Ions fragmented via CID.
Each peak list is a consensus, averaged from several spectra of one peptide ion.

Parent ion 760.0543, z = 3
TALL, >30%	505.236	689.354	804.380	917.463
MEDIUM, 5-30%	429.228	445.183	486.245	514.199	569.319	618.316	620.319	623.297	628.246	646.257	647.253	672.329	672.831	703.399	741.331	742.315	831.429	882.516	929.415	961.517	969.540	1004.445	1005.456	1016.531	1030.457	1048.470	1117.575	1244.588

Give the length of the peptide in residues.
21 residues long.

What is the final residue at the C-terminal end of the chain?
Lysine (K).

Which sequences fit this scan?
VDTESNISTTLTVLDALPC[Carbamidomethyl]TK, probability 99%

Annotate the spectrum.
int TVLD 429.228
b4 445.183
y4 505.236
y5 618.316
b6-H2O 628.246
b6 646.257
b6 M+1 647.253
y6-NH3 672.329
y6 689.354
b7-H2O 741.331
b7-NH3 742.315
y7 804.380
y8 917.463
b9-H2O 929.415
y9 1016.531
b10-H2O 1030.457
b10 1048.470
y10 1117.575
b12-H2O 1244.588

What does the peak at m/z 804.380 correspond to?
The ion y7 accounts for m/z 804.380: the last 7 residues (DALPCTK), charge 1+.

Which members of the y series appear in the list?
y4, y5, y6, y7, y8, y9 and y10.